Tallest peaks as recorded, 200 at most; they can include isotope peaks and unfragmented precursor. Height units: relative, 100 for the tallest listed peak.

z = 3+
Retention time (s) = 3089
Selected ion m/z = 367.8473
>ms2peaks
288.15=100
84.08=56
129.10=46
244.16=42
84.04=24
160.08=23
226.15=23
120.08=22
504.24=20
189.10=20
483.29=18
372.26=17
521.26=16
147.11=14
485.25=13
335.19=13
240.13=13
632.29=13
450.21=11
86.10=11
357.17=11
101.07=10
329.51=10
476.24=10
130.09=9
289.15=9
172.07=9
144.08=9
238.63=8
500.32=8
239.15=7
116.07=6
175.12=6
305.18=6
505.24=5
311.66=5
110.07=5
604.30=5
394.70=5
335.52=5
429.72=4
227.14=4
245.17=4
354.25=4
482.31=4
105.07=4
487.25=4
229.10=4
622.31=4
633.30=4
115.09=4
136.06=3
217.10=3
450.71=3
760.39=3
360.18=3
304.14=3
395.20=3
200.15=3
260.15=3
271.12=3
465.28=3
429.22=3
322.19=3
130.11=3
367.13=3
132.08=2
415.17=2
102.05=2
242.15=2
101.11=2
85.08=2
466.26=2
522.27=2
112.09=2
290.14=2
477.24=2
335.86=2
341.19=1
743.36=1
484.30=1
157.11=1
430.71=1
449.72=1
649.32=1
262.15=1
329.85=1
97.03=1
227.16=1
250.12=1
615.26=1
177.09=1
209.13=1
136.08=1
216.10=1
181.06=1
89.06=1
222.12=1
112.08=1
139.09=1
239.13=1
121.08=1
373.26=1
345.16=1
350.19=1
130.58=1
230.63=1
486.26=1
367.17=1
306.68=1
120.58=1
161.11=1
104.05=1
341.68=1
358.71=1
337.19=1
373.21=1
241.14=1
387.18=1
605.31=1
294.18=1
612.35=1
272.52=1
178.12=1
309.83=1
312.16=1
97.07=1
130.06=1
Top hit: RMS[+79.9663]FQKPK
Est. probability: 99%
Alternative assignments: none close
Modifications: phosphorylation on S3; Elemental formula: C45H77N14O14PS; Monoisotopic mass: 1100.5202 Da; Precursor mass error: -0.1 ppm; Matched intensity: 62%; Bond coverage: 5 of 7; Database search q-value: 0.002; Observed mass: 1100.520 Da
Peak assignments: Q-17 immonium at 84.04 | K-17 immonium at 84.08 | K-17 immonium+i at 85.08 | Q immonium at 101.07 | K immonium at 101.11 | M immonium at 104.05 | R-17 immonium at 112.09 | F immonium at 120.08 | F immonium+i at 121.08 | y1-18 at 129.10 | y1-17 at 130.09 | y1-18+i at 130.11 | y1 at 147.11 | y3-17^2 at 178.12 | y2-18 at 226.15 | y2-17 at 227.14 | y2-18+i at 227.16 | y4-17^2 at 242.15 | y2 at 244.16 | y2+i at 245.17 | a2 at 260.15 | b2-17 at 271.12 | b2 at 288.15 | b2+i at 289.15 | precursor-98^3 at 335.19 | precursor-98^3+i at 335.52 | precursor-98^3+2i at 335.86 | y3-18 at 354.25 | b3-98 at 357.17 | y6-98^2 at 358.71 | y3 at 372.26 | y3+i at 373.26 | b7-98^2 at 429.22 | y4-18 at 482.31 | y4-17 at 483.29 | y4-17+i at 484.30 | y4 at 500.32 | b4-98 at 504.24 | b4-98+i at 505.24 | b5-98 at 632.29 | b5-98+i at 633.30 | b6-98 at 760.39

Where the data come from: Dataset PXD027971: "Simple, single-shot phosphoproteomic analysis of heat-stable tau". Species listed for the study: Macaca mulatta and Rattus norvegicus. Sample details: material: dorsolateral prefrontal cortex; time: 7 years of age; age group: young; extract: heat-stable fraction, TiO2 phosphopeptide enrichment. Peptides were generated by digestion with trypsin. Instrument for these spectra: Q Exactive.